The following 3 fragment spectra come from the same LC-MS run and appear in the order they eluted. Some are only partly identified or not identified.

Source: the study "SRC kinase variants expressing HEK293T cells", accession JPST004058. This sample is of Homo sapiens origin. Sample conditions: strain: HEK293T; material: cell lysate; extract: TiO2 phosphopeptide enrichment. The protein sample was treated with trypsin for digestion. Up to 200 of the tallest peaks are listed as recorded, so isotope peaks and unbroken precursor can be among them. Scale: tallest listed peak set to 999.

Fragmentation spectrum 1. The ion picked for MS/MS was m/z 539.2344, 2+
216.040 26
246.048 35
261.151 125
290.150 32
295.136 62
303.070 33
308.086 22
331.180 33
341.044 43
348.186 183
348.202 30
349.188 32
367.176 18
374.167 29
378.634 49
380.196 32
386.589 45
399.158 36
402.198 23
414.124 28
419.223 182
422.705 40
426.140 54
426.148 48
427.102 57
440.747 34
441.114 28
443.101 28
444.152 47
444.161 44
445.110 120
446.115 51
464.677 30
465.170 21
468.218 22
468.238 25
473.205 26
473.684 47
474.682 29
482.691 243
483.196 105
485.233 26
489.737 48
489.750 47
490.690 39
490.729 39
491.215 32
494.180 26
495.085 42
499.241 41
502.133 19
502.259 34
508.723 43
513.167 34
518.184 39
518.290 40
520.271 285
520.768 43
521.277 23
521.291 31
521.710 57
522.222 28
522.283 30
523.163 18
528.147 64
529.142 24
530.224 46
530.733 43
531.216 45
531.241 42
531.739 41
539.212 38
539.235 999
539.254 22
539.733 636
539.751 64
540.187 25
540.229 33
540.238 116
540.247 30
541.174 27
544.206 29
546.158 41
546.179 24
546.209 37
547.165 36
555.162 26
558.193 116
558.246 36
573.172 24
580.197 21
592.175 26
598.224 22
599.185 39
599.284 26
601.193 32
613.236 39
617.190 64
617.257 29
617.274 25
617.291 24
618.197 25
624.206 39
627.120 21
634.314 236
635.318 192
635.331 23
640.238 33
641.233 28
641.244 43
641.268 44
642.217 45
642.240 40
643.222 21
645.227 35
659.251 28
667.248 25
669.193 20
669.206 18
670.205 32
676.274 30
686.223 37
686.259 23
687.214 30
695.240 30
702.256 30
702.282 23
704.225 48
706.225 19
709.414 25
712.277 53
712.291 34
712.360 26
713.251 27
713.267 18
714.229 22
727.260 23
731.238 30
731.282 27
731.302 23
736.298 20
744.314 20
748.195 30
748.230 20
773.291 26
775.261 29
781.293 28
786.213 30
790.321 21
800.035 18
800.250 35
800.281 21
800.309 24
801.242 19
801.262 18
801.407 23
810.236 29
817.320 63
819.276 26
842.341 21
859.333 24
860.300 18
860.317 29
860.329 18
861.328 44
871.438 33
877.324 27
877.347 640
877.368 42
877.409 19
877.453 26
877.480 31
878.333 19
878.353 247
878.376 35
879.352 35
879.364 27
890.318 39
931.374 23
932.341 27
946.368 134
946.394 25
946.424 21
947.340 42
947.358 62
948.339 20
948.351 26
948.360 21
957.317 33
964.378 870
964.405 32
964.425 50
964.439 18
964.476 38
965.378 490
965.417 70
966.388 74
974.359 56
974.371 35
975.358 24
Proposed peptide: LSY(ph)NTASNK (near certain, 99%)
Bonds covered: 7 of 8; Source protein: Large ribosomal subunit protein eL34 (RPL34, P49207); Precursor neutral mass: 1076.454 Da; Order not fixed by the main ion series: N8-K9
Identified fragments: p^2+ at 539.235 | y8 at 964.378 | y7 at 877.347 | p^2+ iso1 at 539.733 | y5 at 520.271 | y8^2+ at 482.691 | y6 at 634.314 | y6 iso1 at 635.318 | y3 at 348.186 | y4 at 419.223 | y8-18 at 946.368 | y2 at 261.151 | int(SY(ph)N) at 445.110 | b4 at 558.193 | y8^2+ iso1 at 483.196 | b7 at 817.320 | y8-17 at 947.358 | int(SY(ph)N-18) at 427.102 | b3-18 at 426.140 | b6-18 at 712.277 | int(SY(ph)N) iso1 at 446.115 | b3 at 444.152 | y8-18^2+ at 473.684 | p-18^2+ at 530.224 | b5-17 at 642.217 | int(SY(ph)NT) at 546.158 | y5-18 at 502.259 | y3 iso1 at 349.188 | int(NTAS) at 374.167 | y7-17 at 860.317 | b5-18 at 641.233 | b5 at 659.251 | b4-17 at 541.174 | b6-17 at 713.251 | immonium Y(ph) at 216.040 | y6-17 at 617.291 | y7-18 at 859.333 | y4-17 at 402.198 | y5 iso1 at 521.277 | b5-17 iso1 at 643.222 | b7-17 at 800.281 | y8-17 iso1 at 948.360 | y7-18 iso1 at 860.329

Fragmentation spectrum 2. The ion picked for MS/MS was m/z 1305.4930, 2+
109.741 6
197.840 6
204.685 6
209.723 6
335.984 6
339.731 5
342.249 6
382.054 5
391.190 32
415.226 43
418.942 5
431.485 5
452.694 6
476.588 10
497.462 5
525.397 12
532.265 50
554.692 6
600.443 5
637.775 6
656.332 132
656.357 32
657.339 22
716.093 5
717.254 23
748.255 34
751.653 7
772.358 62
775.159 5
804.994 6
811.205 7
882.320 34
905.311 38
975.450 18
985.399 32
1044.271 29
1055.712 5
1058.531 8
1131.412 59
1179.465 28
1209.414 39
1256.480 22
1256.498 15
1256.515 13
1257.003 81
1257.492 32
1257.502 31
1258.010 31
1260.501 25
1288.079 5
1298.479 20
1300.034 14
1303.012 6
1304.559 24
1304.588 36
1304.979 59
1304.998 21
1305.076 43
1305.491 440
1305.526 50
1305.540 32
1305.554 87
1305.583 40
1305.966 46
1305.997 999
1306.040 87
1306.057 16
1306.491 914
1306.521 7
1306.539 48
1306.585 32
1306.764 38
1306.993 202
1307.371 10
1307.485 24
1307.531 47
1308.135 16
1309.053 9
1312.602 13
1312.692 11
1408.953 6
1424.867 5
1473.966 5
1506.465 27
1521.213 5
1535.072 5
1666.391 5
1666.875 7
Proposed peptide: NYAGEEEEEGSGSS(ph)EGFDPPATDR (long shot, 35%); alternatively NYAGEEEEEGSGS(ph)SEGFDPPATDR (long shot, 15%)
Precursor neutral mass: 2608.971 Da
Identified fragments for the first candidate: p^2+ at 1305.491 | y6 at 656.332 | y21^2+ at 1131.412 | b8-17 at 905.311 | y3 at 391.190 | b14 at 1506.465 | y6 iso1 at 657.339 | y9 at 975.450 | p-98^2+ at 1256.498

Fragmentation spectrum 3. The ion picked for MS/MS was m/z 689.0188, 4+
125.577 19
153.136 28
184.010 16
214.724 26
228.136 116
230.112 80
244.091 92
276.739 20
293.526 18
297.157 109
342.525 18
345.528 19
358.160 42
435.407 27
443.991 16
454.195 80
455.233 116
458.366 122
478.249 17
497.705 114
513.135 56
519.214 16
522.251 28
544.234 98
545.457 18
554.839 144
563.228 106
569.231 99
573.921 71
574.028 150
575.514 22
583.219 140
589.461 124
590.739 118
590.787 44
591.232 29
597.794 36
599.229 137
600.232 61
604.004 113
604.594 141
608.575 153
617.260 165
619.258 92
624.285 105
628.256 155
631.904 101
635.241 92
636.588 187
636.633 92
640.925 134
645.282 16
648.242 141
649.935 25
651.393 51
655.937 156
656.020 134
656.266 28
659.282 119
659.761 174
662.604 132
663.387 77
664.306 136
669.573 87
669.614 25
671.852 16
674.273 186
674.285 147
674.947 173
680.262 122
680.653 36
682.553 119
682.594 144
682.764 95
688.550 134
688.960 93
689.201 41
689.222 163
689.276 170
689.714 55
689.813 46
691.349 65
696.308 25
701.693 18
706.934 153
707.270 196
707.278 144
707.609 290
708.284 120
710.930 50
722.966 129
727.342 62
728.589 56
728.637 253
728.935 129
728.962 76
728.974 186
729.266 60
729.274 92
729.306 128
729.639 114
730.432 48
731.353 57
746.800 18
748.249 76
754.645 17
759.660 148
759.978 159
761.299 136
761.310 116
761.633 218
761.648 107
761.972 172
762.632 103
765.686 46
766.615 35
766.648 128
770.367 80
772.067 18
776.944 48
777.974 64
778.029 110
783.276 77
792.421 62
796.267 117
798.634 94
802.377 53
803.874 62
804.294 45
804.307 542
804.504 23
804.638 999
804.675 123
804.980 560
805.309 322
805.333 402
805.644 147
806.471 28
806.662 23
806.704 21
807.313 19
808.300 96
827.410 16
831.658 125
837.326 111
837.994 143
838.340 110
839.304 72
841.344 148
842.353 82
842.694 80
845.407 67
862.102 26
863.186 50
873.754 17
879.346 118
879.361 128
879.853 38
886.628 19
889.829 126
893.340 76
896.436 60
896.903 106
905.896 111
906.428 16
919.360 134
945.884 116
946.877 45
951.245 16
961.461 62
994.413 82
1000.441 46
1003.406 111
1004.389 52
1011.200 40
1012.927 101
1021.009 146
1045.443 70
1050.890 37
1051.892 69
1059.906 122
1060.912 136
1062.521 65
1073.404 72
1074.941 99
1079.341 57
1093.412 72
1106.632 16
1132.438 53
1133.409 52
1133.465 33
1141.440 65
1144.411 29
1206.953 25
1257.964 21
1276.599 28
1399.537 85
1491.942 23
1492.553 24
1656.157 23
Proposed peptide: ENVEYIEREES(ph)DGEY(ph)DEFGRK (very likely, 85%)
Bonds covered: 8 of 20; Source protein: Zinc finger Ran-binding domain-containing protein 2 (ZRANB2, O95218); Precursor neutral mass: 2752.046 Da; Order not fixed by the main ion series: E1-N2, I6-E9, E10-S11, G13-E14, Y15-K21
Identified fragments: y18^3+ iso1 at 804.638 | y18^3+ at 804.307 | y16^3+ iso2 at 707.609 | y17^3+ iso1 at 761.633 | y16^3+ iso1 at 707.270 | y17^3+ iso2 at 761.972 | b5-18 at 617.260 | y16^3+ at 706.934 | y10^2+ at 648.242 | y17^3+ at 761.299 | y16^2+ at 1059.906 | y9^2+ at 590.739 | y12^2+ at 796.267 | y7^2+ at 497.705 | y19^3+ at 837.326 | y11-98^2+ at 682.764 | b2 at 244.091 | y7 at 994.413 | b4-18 at 454.195 | y17^2+ at 1141.440 | y17-18^2+ at 1132.438 | y16-18^2+ at 1050.890 | b13-17^2+ at 807.313